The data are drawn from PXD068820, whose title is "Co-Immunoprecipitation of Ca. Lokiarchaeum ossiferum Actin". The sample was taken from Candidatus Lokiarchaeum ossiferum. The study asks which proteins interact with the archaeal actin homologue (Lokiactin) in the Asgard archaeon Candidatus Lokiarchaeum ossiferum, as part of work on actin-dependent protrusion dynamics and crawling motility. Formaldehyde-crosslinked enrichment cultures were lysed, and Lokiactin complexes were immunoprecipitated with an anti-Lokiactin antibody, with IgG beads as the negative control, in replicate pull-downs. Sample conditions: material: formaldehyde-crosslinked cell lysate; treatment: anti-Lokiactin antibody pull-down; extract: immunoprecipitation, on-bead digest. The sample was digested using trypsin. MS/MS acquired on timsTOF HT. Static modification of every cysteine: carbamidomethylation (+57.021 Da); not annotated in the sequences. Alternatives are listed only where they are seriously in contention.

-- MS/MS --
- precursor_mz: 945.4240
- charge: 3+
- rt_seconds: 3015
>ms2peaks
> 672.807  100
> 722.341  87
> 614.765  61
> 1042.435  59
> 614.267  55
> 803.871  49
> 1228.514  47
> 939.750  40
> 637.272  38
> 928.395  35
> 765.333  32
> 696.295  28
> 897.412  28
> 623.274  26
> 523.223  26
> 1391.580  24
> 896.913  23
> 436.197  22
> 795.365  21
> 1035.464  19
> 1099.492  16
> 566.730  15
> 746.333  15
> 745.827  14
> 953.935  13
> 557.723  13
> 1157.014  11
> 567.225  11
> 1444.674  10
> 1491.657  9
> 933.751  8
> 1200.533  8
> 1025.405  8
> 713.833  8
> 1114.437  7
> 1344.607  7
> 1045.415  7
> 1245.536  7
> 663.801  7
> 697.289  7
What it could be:
1. HCGMGTASTAASIVVYWNYQNSTCR (prob. 99%)
Formula: C119H180N36O39S3 | Calculated monoisotopic mass: 2833.2371 Da | Cleavages seen: 11 of 24 | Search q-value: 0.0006
Marked peaks:
mz,ion
436.197,y3
557.723,b12-H2O 2+
566.730,b12 2+
614.267,b13-H2O 2+
614.765,y9 2+
623.274,b13 2+
637.272,y5
663.801,b14-H2O 2+
672.807,b14 2+
696.295,y10 2+
722.341,b15 2+
745.827,y11 2+
746.333,y11 2+ 13C
765.333,y6
795.365,y12 2+
803.871,b16 2+
896.913,b17 2+
897.412,b17 2+ 13C
928.395,y7
939.750,prec-NH3 3+
953.935,b18 2+
1025.405,y8-NH3
1035.464,b19 2+
1042.435,y8
1045.415,b11
1099.492,b20 2+
1114.437,b12-H2O
1228.514,y9
1245.536,b13
1344.607,b14
1391.580,y10